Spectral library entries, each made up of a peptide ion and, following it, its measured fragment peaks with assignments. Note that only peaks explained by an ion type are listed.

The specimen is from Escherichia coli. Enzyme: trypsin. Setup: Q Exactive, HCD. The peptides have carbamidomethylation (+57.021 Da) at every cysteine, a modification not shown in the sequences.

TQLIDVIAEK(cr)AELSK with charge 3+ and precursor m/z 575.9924
(102.055, 178) E immonium
(129.102, 252) y1-H2O+
(130.086, 171) y1-NH3+
(147.113, 275) y1+
(173.092, 177) int(AE-CO)
(199.181, 132) int(LI-CO)
(201.087, 282) int(AE)
(215.103, 95) int(DV)
(216.134, 144) y2-H2O+
(227.175, 87) int(LI)
(230.113, 999) b2+
(234.145, 617) y2+
(242.150, 79) int(QL)
(268.165, 182) int(K(cr)A)
(314.171, 86) int(IAE)
(326.170, 191) b3-NH3+
(328.186, 163) int(IDV)
(342.202, 248) int(LID)
(343.198, 569) b3+
(347.229, 422) y3+
(372.219, 124) y6++
(379.197, 339) int(AEK(cr)-H2O)
(397.207, 577) int(AEK(cr))
(441.271, 140) int(LIDV)
(456.285, 122) b4+
(468.243, 107) int(AEK(cr)A)
(476.271, 373) y4+
(529.299, 97) y5-H2O+
(547.309, 804) y5+
(553.298, 198) b5-H2O+
(554.288, 85) b5-NH3+
(571.309, 402) b5+
(642.383, 105) a6+
(652.366, 236) b6-H2O+
(670.377, 478) b6+
(743.429, 559) y6+
(854.464, 165) y7-H2O+
(872.471, 500) y7+
(943.509, 820) y8+
(1056.595, 87) y9+
How sure: confident

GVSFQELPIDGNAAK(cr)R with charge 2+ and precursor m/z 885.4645
(101.071, 63) Q immonium
(120.081, 159) F immonium
(129.102, 97) a2+
(157.097, 64) b2+
(175.119, 89) y1+
(207.113, 73) int(SF-CO)
(226.119, 57) b3-H2O+
(235.106, 62) int(SF)
(244.129, 72) b3+
(258.108, 107) int(QE)
(276.134, 74) int(FQ)
(326.173, 21) int(PID)
(363.167, 50) int(SFQ)
(371.193, 54) int(QEL)
(371.239, 32) y2+
(373.189, 38) b4-H2O+
(391.200, 19) b4+
(405.177, 42) int(FQE)
(442.279, 27) y3+
(492.208, 61) int(SFQE)
(505.277, 31) y9++
(513.315, 24) y4+
(518.263, 20) int(FQEL)
(648.299, 27) b6+
(684.379, 296) y6+
(743.369, 24) b7-H2O+
(761.382, 19) b7+
(799.407, 111) y7+
(912.490, 34) y8+
(992.525, 31) y9-NH3+
(1009.543, 999) y9+
(1122.628, 178) y10+
(1251.671, 118) y11+
(1362.712, 26) y12-NH3+
(1379.734, 33) y12+
How sure: confident